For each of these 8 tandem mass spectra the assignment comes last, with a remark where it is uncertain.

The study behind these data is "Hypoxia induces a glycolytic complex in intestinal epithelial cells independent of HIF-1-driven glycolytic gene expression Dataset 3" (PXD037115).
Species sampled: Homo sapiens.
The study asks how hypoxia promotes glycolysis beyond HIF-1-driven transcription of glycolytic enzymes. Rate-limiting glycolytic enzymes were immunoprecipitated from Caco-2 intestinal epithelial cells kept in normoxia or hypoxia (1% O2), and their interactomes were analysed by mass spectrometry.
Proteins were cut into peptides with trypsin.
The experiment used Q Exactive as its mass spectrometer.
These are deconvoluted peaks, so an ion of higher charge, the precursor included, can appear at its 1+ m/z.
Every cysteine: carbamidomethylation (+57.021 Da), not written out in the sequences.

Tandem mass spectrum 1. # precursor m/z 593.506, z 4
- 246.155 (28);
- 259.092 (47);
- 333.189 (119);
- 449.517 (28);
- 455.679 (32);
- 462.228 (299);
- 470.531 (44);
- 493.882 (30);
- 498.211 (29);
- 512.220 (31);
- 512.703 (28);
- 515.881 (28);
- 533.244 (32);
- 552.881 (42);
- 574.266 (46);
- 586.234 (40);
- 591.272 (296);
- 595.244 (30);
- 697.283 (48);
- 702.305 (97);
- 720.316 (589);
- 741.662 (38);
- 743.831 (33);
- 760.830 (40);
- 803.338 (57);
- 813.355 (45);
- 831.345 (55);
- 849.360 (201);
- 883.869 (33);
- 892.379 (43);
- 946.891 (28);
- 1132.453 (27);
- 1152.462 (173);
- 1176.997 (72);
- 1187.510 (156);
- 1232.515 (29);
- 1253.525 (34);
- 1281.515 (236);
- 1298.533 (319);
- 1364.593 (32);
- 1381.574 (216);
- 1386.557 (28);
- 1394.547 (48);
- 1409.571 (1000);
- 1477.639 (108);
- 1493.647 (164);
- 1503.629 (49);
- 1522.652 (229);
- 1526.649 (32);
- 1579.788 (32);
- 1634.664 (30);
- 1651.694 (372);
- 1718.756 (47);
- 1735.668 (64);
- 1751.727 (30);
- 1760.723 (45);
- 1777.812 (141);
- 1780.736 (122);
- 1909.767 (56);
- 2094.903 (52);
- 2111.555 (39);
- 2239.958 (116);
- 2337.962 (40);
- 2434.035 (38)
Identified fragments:
- y2 +AR, 246.155
- y3 +S, 333.189
- y4 +E, 462.228
- y5 +E, 591.272
- y6 +E, 720.316
- y7 +E, 849.360
- y18, 2239.958
- b9, 1152.462
- b10 +E, 1281.515
- b11 +Q, 1409.571
- b12 +L, 1522.652
- b13 +E, 1651.694
- b14 +E, 1780.736
- b15 +E, 1909.767
- y6-H2O, 702.305
- y7-H2O, 831.345
- b13-NH3, 1634.664
- a10, 1253.525
- a11, 1381.574
- internal EE, 259.092
Interpretation: MQQNIQELEEQLEEEESAR and a potassium ion in place of a proton (+37.956 Da), position not fixed by the fragments
Assignment confidence: good, 90%
Alternatives: none found
Protein: Myosin-9 (MYH9, P35579)

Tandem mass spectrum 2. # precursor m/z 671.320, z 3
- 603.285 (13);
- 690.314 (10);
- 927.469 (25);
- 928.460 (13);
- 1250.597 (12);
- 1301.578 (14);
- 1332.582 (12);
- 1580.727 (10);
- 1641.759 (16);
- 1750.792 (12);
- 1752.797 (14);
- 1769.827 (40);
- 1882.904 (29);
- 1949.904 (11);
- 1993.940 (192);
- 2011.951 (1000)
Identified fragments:
- y14, 1641.759
- y15 +Q, 1769.827
- y16 +L, 1882.904
- b15, 1750.792
- y15-NH3, 1752.797
- p, 2011.951
Interpretation: ELQEVIALTSQELEESR with a calcium ion in place of two protons (+37.947 Da) (unlocalised)
Assignment confidence: tentative, 40%
Alternatives: none found

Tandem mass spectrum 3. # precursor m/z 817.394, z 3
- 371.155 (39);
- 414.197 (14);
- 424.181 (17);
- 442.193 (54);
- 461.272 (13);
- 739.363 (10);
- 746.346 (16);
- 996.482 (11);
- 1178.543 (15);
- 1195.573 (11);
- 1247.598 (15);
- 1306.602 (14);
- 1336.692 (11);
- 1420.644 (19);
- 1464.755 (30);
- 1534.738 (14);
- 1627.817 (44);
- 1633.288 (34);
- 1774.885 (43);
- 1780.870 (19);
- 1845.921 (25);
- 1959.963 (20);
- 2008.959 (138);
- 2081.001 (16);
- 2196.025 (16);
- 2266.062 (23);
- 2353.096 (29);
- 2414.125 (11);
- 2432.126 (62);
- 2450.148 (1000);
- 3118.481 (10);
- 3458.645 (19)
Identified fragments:
- y4, 461.272
- y6 +YD, 739.363
- y10, 1247.598
- y13 +MGV, 1534.738
- y15 +FV, 1780.870
- y17 +PM, 2008.959
- y20 +ADA, 2266.062
- y21 +S, 2353.096
- b4, 371.155
- b5 +A, 442.193
- b5-H2O, 424.181
- a5, 414.197
- p, 2450.148
Interpretation: PSADAPMFVMGVNHEKYDNSLK
Assignment confidence: good, 90%
Alternatives: none found
PTMs: none
Chemical formula: C107H164N28O34S2
Monoisotopic mass: 2449.1406 Da
Protein: Glyceraldehyde-3-phosphate dehydrogenase (GAPDH, P04406)

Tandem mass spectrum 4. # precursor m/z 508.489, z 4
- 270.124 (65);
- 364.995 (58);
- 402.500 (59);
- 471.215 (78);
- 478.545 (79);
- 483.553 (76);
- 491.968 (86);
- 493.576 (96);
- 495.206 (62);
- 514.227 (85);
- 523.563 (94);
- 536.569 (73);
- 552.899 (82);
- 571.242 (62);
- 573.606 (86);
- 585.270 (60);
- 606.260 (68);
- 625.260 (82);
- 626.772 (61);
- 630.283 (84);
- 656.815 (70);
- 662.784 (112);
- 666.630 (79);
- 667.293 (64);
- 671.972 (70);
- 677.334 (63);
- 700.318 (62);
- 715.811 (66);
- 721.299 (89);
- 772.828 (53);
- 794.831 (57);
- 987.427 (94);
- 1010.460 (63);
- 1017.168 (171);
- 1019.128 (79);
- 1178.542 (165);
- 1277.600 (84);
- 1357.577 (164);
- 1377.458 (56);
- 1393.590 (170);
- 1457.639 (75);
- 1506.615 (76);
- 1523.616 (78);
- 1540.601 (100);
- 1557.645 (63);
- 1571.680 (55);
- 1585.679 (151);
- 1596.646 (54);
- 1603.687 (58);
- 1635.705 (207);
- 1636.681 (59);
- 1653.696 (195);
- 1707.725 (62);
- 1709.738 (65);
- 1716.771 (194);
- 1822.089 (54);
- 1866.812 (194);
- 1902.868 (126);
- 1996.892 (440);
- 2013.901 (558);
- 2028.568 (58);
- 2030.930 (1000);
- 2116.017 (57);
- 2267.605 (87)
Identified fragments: -
Interpretation: unknown

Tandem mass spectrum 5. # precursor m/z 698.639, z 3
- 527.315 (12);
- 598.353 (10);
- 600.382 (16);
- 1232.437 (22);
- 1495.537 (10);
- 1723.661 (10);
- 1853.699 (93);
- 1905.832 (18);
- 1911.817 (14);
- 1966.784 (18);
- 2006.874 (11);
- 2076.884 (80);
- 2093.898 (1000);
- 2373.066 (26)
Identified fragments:
- y5, 600.382
- y17, 1905.832
- y18 +T, 2006.874
- b12, 1232.437
- p, 2093.898
Interpretation: STNGDTFLGGEDFDQALLR with a calcium ion in place of two protons (+37.947 Da) (unlocalised)
Assignment confidence: tentative, 40%
Alternatives: none found

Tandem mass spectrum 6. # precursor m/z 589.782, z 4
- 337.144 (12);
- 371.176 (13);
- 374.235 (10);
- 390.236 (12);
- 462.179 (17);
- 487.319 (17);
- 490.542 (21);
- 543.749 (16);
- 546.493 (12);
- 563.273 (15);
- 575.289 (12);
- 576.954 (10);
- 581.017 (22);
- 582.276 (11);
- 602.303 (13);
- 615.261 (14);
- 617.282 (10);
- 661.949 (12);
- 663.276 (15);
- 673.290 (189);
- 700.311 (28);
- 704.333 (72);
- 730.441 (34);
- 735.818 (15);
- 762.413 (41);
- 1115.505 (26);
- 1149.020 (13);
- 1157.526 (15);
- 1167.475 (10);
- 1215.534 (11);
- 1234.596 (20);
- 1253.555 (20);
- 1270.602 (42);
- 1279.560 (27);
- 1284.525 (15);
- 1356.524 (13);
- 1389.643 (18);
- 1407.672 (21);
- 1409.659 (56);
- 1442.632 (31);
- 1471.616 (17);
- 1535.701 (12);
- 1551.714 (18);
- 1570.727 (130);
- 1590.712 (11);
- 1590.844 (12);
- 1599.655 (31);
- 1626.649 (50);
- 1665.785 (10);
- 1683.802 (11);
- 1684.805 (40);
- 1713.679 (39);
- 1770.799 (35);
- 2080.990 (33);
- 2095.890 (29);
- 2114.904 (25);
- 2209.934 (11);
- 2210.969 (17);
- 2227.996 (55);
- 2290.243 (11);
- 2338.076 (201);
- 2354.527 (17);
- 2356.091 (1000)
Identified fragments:
- y3 +NLK, 374.235
- y4 +I, 487.319
- y7 +SGV, 730.441
- y11, 1270.602
- y12 +H, 1407.672
- y12^2, 704.333
- y13 +Y, 1570.727
- y14 +L, 1683.802
- y18^3, 700.311
- b6, 673.290
- b6^2, 337.144
- b9^2 +LYH, 543.749
- b10 +E, 1215.534
- b13 +MIE(k), 1626.649
- b14 +S, 1713.679
- b19, 2209.934
- y11-NH3, 1253.555
- y12-H2O, 1389.643
- y14-H2O, 1665.785
- b12-NH3, 1442.632
- p, 2356.091
Interpretation: TREGNDLYHEMIESGVINLK with a potassium ion in place of a proton (+37.956 Da) (unlocalised)
Assignment confidence: good, 90%
Alternatives: none found
Protein: ATP synthase F(1) complex subunit beta, mitochondrial (ATP5F1B, P06576)

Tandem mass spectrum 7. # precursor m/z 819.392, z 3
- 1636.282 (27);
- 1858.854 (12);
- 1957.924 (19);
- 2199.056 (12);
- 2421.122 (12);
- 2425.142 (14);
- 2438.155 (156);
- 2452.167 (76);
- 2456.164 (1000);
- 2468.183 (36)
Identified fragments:
- y17, 1858.854
- y18 +V, 1957.924
- y20 +QI, 2199.056
- p, 2456.164
Interpretation: EQQIVIQSSGGLSKDDIENMVK with a calcium ion in place of two protons (+37.947 Da) (unlocalised)
Assignment confidence: tentative, 40%
Alternatives: none found

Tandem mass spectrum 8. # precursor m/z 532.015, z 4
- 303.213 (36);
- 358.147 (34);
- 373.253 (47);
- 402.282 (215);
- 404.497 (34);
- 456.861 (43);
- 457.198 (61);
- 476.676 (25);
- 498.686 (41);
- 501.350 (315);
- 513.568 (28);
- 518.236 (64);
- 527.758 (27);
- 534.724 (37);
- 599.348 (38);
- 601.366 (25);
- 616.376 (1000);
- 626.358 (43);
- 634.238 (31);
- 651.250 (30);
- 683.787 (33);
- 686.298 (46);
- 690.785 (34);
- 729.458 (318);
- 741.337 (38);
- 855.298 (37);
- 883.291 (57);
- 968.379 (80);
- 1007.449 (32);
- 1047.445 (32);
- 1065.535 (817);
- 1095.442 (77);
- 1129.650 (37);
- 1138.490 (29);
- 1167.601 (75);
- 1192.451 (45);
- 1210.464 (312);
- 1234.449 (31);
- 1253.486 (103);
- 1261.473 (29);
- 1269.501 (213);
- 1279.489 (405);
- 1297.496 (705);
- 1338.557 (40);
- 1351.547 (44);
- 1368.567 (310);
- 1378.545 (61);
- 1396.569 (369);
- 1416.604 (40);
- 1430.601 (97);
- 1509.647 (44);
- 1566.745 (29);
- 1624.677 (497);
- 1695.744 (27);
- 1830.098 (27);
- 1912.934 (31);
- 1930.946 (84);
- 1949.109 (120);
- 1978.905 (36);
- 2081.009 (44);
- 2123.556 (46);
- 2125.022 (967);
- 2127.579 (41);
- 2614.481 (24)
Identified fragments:
- y2 +RK, 303.213
- y3 +V, 402.282
- y4 +V, 501.350
- y5 +D, 616.376
- y6 +L, 729.458
- y10, 1129.650
- y17, 1930.946
- b3 +GHY, 358.147
- b8, 883.291
- b9^2 +L, 498.686
- b10 +V, 1095.442
- b11 +D, 1210.464
- b12 +S, 1297.496
- b13 +V, 1396.569
- b14 +L, 1509.647
- b15 +D, 1624.677
- b18 +VVR, 1978.905
- y5-NH3, 599.348
- y17-H2O, 1912.934
- b11-H2O, 1192.451
- b12-H2O, 1279.489
- b13-H2O, 1378.545
- a8, 855.298
- a12, 1269.501
- a13, 1368.567
- p-NH3^4, 527.758
- p, 2125.022
Interpretation: GHYTEGAELVDSVLDVVRK + a potassium ion in place of a proton (+37.956 Da) (site open)
Assignment confidence: good, 90%
Alternatives: none found